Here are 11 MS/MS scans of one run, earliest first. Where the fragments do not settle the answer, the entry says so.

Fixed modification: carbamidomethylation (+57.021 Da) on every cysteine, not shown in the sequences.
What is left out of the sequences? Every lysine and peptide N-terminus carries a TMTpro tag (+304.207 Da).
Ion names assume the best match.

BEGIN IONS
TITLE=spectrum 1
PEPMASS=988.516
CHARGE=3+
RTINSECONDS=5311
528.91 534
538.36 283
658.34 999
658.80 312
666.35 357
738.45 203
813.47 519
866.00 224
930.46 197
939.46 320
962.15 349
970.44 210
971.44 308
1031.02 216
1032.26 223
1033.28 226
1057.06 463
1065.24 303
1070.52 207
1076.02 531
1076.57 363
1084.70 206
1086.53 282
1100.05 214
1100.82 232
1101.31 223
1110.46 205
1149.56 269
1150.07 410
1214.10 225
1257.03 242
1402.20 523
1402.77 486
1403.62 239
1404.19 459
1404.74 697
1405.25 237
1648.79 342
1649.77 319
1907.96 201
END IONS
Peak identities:
528.91  b_4²⁺
538.36  y_2
658.34  b_7²⁺
666.35  y_3
738.45  b_8²⁺
813.47  y_4
866.00  b_11²⁺
930.46  b_12-H2O²⁺
939.46  b_12²⁺
1076.02  b_14²⁺
1086.53  y_6
1149.56  b_15²⁺
1257.03  b_17²⁺ or y_17²⁺
1648.79  y_11
1649.77  y_11+i
1907.96  y_14
Best candidate: FGKN(deam)GSDCPGTFCLFQSK
Probability: 95%

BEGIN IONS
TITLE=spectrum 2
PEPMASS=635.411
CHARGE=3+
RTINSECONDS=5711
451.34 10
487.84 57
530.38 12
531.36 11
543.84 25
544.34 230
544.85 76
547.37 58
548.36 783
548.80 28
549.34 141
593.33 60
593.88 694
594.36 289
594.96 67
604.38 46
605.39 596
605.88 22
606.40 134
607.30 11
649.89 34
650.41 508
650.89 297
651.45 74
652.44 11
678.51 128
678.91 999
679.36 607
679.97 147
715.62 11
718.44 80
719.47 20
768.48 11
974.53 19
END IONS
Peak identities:
451.34  y_1
487.84  b_7²⁺
544.34  b_8²⁺
548.36  y_2
593.88  b_9²⁺
605.39  y_3
649.89  y_10²⁺
650.89  b_10²⁺
678.91  b_11²⁺
718.44  y_4
719.47  y_4+i
Best candidate: TLSPTAVLVLGPK
Probability: 99%

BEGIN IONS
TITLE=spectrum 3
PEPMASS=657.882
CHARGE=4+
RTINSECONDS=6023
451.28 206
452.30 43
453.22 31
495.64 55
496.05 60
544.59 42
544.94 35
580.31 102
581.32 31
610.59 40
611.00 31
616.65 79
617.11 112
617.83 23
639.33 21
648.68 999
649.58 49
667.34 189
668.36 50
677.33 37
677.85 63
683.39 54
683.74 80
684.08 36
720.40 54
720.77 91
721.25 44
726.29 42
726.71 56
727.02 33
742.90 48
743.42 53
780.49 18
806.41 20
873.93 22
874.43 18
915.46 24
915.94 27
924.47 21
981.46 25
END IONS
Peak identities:
451.28  y_1
452.30  y_1+i
580.31  y_2
581.32  y_2+i
667.34  y_3
668.36  y_3+i
677.33  b_3
742.90  b_7²⁺
780.49  y_4
806.41  b_4
873.93  b_9²⁺
924.47  b_10²⁺
Best candidate: QLMEVFKFDTISEK via the M+1 peak
Probability: 99%

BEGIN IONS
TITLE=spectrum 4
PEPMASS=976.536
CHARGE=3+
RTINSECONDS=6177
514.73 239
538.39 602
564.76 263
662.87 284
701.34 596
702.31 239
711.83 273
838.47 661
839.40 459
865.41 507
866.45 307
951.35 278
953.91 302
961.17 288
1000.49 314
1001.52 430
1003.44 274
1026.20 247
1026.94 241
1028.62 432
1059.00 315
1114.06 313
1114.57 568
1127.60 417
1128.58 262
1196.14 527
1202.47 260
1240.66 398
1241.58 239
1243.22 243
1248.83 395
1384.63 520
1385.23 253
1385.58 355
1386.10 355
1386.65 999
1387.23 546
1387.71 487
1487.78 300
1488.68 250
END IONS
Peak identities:
514.73  b_6²⁺
538.39  y_2
701.34  y_3
702.31  y_3+i
711.83  b_10-H2O²⁺
838.47  y_4
839.40  y_4+i
865.41  b_5
866.45  b_5+i
1001.52  y_5
1028.62  b_6
1114.06  b_17²⁺
1114.57  y_6
1127.60  b_7
1128.58  b_7+i
1240.66  b_8
1241.58  b_8+i
1386.65  y_9
1487.78  y_10
1488.68  y_10+i
Best candidate: AVENFYVLTVTGQSLYHYSK
Probability: 99%

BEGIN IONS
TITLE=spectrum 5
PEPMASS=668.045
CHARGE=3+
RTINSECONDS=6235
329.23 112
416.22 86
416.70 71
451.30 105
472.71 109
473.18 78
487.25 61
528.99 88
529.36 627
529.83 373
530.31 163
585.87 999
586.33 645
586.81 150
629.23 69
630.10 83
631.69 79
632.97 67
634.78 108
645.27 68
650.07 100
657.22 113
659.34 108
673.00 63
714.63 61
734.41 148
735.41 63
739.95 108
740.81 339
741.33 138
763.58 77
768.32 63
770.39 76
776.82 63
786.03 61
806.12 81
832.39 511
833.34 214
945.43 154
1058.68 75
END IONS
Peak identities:
329.23  y_3
416.70  y_7²⁺
473.18  y_8²⁺
529.36  b_7²⁺
585.87  b_8²⁺
634.78  y_11²⁺
734.41  b_4
735.41  b_4+i
832.39  y_7
833.34  y_7+i
945.43  y_8
1058.68  y_9
Best candidate: MANIPLLLYPQDGPR
Probability: 90%

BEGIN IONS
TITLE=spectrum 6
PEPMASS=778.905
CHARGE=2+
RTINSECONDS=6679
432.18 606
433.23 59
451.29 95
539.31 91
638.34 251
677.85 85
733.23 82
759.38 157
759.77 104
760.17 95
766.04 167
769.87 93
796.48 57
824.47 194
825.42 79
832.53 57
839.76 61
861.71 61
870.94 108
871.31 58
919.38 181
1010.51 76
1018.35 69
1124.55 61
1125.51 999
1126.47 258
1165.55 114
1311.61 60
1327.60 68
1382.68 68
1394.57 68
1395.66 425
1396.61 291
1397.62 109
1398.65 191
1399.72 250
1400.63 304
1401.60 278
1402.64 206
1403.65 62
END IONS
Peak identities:
432.18  y_3
433.23  y_3+i
451.29  y_6-H2O²⁺
539.31  b_2
638.34  b_3
733.23  y_5
769.87  p-H2O²⁺
796.48  a_4
824.47  b_4
825.42  b_4+i
919.38  y_6
1010.51  b_5
1018.35  y_7
1125.51  b_6
1126.47  b_6+i
1165.55  y_8
1311.61  b_7
1382.68  b_8
Best candidate: SFVWWDWAR
Probability: 99%

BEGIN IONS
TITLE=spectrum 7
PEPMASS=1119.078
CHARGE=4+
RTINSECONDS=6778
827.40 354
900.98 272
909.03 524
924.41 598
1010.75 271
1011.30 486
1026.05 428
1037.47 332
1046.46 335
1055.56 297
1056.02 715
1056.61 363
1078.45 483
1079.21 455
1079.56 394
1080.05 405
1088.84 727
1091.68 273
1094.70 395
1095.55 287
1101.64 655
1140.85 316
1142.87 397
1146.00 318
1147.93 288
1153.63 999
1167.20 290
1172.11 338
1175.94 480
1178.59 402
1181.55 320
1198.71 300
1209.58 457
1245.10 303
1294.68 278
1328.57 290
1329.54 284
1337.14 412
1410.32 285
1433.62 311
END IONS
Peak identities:
827.40  b_13²⁺
900.98  b_14²⁺
924.41  y_8
1037.47  y_9
1055.56  y_20²⁺
1209.58  y_11
1337.14  y_25²⁺
1410.32  y_26²⁺
Best candidate: AALPSHVVTMLDNFPTNLHPM(ox)SQLSAAVTALNSESNFAR via the M+1 peak
Probability: 55%
Alternative assignments: something unlisted, probability 45%

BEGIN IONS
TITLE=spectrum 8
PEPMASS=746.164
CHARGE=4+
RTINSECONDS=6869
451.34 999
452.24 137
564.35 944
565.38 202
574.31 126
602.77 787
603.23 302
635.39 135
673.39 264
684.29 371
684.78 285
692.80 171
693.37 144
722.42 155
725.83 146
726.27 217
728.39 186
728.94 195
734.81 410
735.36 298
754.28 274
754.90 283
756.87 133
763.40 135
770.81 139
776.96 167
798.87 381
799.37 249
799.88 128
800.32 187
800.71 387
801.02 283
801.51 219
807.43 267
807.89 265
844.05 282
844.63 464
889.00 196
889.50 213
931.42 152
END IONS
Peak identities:
451.34  y_1
452.24  y_1+i
564.35  y_2
565.38  y_2+i
574.31  b_3
635.39  y_3
673.39  b_4
722.42  y_4
728.39  y_11²⁺
734.81  b_11²⁺
756.87  y_12²⁺
763.40  b_12²⁺
798.87  b_13²⁺
807.43  y_13²⁺
889.00  y_14²⁺
Best candidate: IGVVGGCQEYTGAPYFAAISALK via the M+1 peak
Probability: 99%

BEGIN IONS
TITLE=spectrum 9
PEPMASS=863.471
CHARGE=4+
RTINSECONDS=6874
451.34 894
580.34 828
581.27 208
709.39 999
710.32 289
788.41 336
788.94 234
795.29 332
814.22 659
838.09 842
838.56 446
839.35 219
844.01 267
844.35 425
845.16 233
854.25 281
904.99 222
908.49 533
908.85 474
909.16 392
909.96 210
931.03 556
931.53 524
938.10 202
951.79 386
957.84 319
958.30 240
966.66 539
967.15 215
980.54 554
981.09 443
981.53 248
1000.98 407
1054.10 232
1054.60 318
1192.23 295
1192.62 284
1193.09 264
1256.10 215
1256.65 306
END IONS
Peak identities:
451.34  y_1
580.34  y_2
581.27  y_2+i
709.39  y_3
710.32  y_3+i
788.41  b_9²⁺
795.29  y_11²⁺
838.56  y_4
931.03  b_12²⁺
938.10  y_14²⁺
967.15  y_21³⁺
980.54  b_13²⁺
1054.10  b_14²⁺
1192.23  b_16²⁺
1256.65  b_18²⁺
Best candidate: FVFGGAFLKGDIVM(ox)FEGATEEEK via the M+1 peak
Probability: 99%

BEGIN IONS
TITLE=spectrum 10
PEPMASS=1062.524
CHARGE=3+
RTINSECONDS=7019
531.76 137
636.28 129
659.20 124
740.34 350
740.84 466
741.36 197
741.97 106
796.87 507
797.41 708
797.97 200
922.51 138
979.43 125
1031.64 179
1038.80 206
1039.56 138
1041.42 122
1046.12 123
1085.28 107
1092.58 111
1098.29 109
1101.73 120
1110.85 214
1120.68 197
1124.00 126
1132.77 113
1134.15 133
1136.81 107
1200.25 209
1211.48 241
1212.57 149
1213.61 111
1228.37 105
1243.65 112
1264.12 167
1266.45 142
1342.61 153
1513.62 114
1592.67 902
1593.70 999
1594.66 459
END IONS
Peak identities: none
Best candidate: unknown

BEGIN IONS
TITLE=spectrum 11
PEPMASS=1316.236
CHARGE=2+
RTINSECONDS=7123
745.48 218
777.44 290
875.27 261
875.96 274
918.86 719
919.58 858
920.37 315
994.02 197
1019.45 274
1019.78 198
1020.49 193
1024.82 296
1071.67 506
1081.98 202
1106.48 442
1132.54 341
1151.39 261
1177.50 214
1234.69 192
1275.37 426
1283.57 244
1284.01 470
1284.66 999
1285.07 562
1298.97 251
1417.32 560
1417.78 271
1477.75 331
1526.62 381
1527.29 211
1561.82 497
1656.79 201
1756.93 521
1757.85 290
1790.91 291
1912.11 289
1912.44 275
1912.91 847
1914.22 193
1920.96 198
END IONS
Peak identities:
875.27  b_6
1071.67  b_8
1106.48  y_7
1756.93  y_13
1757.85  y_13+i
1912.91  y_15
Best candidate: GILMGVPVPFPIPEPDGCK
Probability: 55%
Alternative assignments: something unlisted, probability 45%

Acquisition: The material is from Macaca mulatta. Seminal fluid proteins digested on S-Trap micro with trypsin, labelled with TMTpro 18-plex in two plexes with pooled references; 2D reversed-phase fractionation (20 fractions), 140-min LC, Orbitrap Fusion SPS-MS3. The sample: run type: fraction series; material: seminal fluid; mixed conditions: pre-THC, moderate THC, heavy THC and post-discontinuation samples plus pooled reference. The protease used was trypsin. Instrument = Orbitrap Fusion. Fragment tolerance: 0.5 m/z.